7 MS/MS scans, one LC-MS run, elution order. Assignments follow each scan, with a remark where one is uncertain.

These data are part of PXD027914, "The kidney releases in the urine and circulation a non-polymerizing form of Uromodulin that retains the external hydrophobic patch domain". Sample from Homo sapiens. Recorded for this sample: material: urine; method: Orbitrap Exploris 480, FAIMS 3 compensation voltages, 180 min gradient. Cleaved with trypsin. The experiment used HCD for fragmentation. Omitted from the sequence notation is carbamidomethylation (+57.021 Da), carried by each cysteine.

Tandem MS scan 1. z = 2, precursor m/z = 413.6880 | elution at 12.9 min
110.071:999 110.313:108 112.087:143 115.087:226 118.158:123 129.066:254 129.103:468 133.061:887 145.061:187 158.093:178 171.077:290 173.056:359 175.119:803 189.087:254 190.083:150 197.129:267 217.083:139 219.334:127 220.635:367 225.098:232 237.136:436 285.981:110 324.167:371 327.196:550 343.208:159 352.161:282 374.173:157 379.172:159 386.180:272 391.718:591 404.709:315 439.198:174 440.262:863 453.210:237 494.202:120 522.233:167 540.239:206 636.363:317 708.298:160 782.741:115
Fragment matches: y1 +N = 133.061; y2 +G = 190.083; y4 +SP = 374.173; b2 +TD = 217.083; b4 +VH = 453.210; b5 +S = 540.239; y2-NH3 = 173.056; y5-NH3 = 494.202; y7-NH3 = 708.298; b5-H2O = 522.233; a2 = 189.087; int. VHS = 324.167; int. DVH = 352.161; int. HSPG = 379.172; int. DVHS = 439.198; immonium H = 110.071
Best hit: TDVHSPGN
Estimated confidence: confident, 98%
Next best: nothing close
Precursor neutral mass: 825.361 Da

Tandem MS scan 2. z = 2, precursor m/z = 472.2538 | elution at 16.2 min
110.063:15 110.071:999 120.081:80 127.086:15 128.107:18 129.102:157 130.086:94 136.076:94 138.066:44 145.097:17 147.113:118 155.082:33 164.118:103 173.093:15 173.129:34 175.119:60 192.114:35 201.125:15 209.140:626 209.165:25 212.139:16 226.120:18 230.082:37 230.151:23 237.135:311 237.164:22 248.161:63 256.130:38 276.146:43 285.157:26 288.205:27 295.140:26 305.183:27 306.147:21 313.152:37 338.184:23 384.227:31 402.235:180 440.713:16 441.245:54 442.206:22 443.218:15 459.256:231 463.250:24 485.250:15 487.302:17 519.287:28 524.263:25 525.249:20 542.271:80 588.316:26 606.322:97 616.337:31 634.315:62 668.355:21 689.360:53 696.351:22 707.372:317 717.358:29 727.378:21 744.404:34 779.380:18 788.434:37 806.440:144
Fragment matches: y1 +K = 147.113; y4 +PQF = 519.287; y5 +S = 606.322; y6 +T = 707.372; y7 +V = 806.440; b2 +HV = 237.135; b3 +T = 338.184; y1-H2O = 129.102; y1-NH3 = 130.086; y5-H2O = 588.316; y6-H2O = 689.360; y7-H2O = 788.434; b7-H2O = 779.380; a2 = 209.140; precursor-H2O²⁺ = 463.250; int. VT-CO = 173.129; int. VT = 201.125; int. PQ = 226.120; int. SPQ-H2O = 295.140; int. SPQ = 313.152; immonium H = 110.071; immonium F = 120.081
Best hit: HVTSPQFK
Estimated confidence: confident, 99%
Next best: nothing close
Precursor neutral mass: 942.493 Da

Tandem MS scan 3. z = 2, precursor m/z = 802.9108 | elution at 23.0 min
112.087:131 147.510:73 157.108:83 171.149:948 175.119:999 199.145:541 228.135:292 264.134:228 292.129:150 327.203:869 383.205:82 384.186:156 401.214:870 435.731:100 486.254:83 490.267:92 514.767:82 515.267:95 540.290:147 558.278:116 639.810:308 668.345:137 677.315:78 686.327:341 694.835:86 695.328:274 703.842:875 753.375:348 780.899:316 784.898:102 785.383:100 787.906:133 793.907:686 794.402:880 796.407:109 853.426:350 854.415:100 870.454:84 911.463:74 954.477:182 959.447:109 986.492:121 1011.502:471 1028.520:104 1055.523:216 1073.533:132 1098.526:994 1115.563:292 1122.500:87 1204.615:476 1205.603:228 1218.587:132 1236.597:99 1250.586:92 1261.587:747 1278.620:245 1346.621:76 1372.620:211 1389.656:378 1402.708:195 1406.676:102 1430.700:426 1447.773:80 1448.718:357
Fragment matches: y1 +R = 175.119; y3 +PE = 401.214; y7 = 870.454; y7²⁺ = 435.731; y8²⁺ +T = 486.254; y9 +G = 1028.520; y9²⁺ = 514.767; y10 +S = 1115.563; y10²⁺ = 558.278; y11 +Y = 1278.620; y11²⁺ = 639.810; y12 +Q = 1406.676; y12²⁺ = 703.842; y13²⁺ +V = 753.375; b2 +VV = 199.145; b3 +Q = 327.203; b4 +Y = 490.267; b11 = 1204.615; b13 +PE = 1430.700; y1-H2O = 157.108; y3-H2O = 383.205; y3-NH3 = 384.186; y4-NH3 = 540.290; y5-NH3 = 668.345; y6-NH3 = 796.407; y7-NH3 = 853.426; y8-NH3 = 954.477; y9-NH3 = 1011.502; y10-NH3 = 1098.526; y11-NH3 = 1261.587; y12-NH3 = 1389.656; y12-H2O²⁺ = 694.835; y12-NH3²⁺ = 695.328; a2 = 171.149; a13 = 1402.708; precursor-H2O²⁺ = 793.907; precursor-NH3²⁺ = 794.402; int. VQ = 228.135; int. QY-CO = 264.134; int. QY = 292.129; immonium R-NH3 = 112.087; y9²⁺+i = 515.267
Best hit: VVQYSGTGQQRPER
Estimated confidence: confident, 99%
Next best: nothing close
Precursor neutral mass: 1603.807 Da

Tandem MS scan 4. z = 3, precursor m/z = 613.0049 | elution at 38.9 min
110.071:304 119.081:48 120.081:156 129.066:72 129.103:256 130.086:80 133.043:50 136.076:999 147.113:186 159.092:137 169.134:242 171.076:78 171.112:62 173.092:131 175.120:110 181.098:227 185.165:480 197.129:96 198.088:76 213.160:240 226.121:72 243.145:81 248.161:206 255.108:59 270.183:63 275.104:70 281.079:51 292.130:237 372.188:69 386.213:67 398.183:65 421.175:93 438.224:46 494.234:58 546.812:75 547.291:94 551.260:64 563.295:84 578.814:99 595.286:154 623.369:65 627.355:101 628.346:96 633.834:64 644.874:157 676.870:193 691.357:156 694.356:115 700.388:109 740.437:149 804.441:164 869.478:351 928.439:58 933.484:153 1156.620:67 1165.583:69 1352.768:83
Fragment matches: y1 +K = 147.113; y2 +T = 248.161; y11 = 1156.620; y11²⁺ = 578.814; y12²⁺ +V = 628.346; y13²⁺ +P = 676.870; y17²⁺ = 869.478; b2 +VL = 213.160; b3 +G = 270.183; y1-H2O = 129.103; y1-NH3 = 130.086; y11-CH4SO²⁺ = 546.812; y13-CH4SO²⁺ = 644.874; a2 = 185.165; immonium H = 110.071
Best hit: VLGSQPVGGQAHM[+15.9949]VLVTK
Estimated confidence: fairly confident, 90%
Next best: nothing close
Precursor neutral mass: 1835.993 Da

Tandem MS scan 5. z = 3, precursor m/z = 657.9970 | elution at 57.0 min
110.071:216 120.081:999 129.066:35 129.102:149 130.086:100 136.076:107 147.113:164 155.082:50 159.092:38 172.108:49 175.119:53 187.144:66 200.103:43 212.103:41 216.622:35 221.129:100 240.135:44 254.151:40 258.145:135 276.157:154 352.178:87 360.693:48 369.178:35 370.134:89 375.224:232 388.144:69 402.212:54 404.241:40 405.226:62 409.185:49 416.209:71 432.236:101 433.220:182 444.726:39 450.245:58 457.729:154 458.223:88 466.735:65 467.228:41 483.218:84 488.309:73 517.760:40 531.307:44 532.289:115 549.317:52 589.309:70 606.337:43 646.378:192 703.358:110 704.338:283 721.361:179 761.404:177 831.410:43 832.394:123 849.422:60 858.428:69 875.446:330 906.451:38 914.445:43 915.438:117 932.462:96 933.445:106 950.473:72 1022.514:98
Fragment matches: y1 +K = 147.113; y2 +E = 276.157; y3 +V = 375.224; y4 +I = 488.309; y6 +GT = 646.378; y7 +D = 761.404; y8 +N = 875.446; y9 +F = 1022.514; b2 +QA = 200.103; b4 +IH = 450.245; b5 +V = 549.317; b6 +G = 606.337; b7 +N[+0.9840] = 721.361; b8 +Q = 849.422; b9 +T = 950.473; y1-H2O = 129.102; y1-NH3 = 130.086; y2-H2O = 258.145; y8-NH3 = 858.428; b4-H2O = 432.236; b4-NH3 = 433.220; b4-H2O²⁺ = 216.622; b5-H2O = 531.307; b5-NH3 = 532.289; b6-NH3 = 589.309; b7-H2O = 703.358; b7-NH3 = 704.338; b7-H2O²⁺ = 352.178; b8-H2O = 831.410; b8-NH3 = 832.394; b8-H2O²⁺ = 416.209; b9-H2O = 932.462; b9-NH3 = 933.445; b9-H2O²⁺ = 466.735; b9-NH3²⁺ = 467.228; a2 = 172.108; int. NDGT = 388.144; int. HVGN[+0.9840] = 409.185; immonium H = 110.071; immonium F = 120.081
Best hit: QAIHVGN[+0.9840]QTFNDGTIVEK
Estimated confidence: fairly confident, 90%
Next best: nothing close
Precursor neutral mass: 1970.969 Da

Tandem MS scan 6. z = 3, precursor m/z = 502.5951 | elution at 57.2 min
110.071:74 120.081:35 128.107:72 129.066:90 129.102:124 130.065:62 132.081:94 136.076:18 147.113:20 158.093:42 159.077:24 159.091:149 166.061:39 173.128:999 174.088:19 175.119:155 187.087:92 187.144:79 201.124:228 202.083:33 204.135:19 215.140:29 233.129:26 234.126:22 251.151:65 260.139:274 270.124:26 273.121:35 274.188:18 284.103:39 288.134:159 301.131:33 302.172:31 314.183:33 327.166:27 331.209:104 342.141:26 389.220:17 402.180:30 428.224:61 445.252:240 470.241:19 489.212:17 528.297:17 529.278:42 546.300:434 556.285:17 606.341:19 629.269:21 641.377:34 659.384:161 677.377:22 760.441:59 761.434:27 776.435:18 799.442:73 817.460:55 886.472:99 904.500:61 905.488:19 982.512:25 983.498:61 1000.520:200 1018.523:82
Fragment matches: y1 +R = 175.119; y2 +V = 274.188; y3 +G = 331.209; y4 +N = 445.252; y5 +T = 546.300; y6 +L = 659.384; y8 +GT = 817.460; y10 +NS = 1018.523; b2 +TV = 201.124; b3 +T = 302.172; y1-NH3 = 158.093; y3-NH3 = 314.183; y4-NH3 = 428.224; y5-NH3 = 529.278; y6-H2O = 641.377; y8-H2O = 799.442; y9-H2O = 886.472; y10-H2O = 1000.520; b4-H2O = 470.241; a2 = 173.128; int. GT = 159.077; int. NS-CO = 174.088; int. TL-CO = 187.144; int. NS = 202.083; int. TL = 215.140; int. TW-CO = 260.139; int. TW-H2O = 270.124; int. TNG = 273.121; int. TW = 288.134; int. WN = 301.131; int. TWN = 402.180; int. TWNS = 489.212; immonium W = 159.091
Best hit: TVTWNSGTLTNGVR
Estimated confidence: confident, 99%
Next best: nothing close
Precursor neutral mass: 1504.763 Da

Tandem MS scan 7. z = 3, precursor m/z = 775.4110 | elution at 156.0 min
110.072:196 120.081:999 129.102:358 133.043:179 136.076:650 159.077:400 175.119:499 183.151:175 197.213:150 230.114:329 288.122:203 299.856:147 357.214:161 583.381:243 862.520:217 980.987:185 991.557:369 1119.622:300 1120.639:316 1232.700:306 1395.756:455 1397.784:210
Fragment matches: y1 +R = 175.119; y7 = 862.520; y8 +E = 991.557; y9 +Q = 1119.622; y10 +L = 1232.700; y11 +Y = 1395.756; b2 +TG = 159.077; b3 +E = 288.122; int. TQ = 230.114; immonium F = 120.081; immonium Y = 136.076
Best hit: TGEAN[+0.9840]LTQIYLQEALDFIKR
Estimated confidence: leaning, 70%
Next best: TGEANLTQ[+0.9840]IYLQEALDFIKR [doubtful, 15%]; TGEANLTQIYLQEALDFIKR as its M+1 isotope [doubtful, 10%]
The 1 Da shift has two readings: isotope or deamidation.
Precursor neutral mass: 2323.211 Da